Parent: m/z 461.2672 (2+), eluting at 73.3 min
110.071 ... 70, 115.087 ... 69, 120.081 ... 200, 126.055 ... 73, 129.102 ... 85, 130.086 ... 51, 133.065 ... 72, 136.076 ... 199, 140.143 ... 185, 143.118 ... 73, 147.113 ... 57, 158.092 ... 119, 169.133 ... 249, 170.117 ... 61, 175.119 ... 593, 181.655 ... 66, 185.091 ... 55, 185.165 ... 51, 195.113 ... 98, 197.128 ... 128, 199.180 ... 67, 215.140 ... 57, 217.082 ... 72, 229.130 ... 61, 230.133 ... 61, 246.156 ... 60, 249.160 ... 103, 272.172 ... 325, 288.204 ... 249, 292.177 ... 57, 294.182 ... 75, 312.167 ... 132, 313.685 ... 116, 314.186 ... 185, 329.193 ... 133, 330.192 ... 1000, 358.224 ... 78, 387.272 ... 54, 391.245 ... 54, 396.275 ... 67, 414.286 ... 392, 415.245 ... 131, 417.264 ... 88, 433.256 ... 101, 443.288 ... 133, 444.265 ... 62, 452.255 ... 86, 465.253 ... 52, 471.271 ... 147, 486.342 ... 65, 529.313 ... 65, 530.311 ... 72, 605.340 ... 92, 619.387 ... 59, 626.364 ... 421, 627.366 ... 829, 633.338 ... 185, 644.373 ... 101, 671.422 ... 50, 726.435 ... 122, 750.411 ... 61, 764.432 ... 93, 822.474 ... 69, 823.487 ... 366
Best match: YLRTAAAR (high, 95%)
Modified residues: none
Chemical formula: C40H68N14O11
Intensity explained: 30%
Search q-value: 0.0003
Measured neutral mass: 920.520 Da
Residues the ladder does not order: Y1-R3, T4-A5
Annotated peaks: Y immonium (136.076), y1-NH3 (158.092), y1 (175.119), y2-NH3 (229.130), y2 (246.156), a2 (249.160), y6-H2O++ (314.186), internal RTA (329.193), b3-H2O (415.245), b3 (433.256), p-H2O++ (452.255), y5-H2O (471.271), b5 (605.340), y6-H2O (627.366)

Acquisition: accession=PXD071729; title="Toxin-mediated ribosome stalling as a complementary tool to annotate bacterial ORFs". Organism of origin: Mycobacterium tuberculosis H37Rv. Proteins were digested with trypsin. The instrument was Orbitrap Eclipse.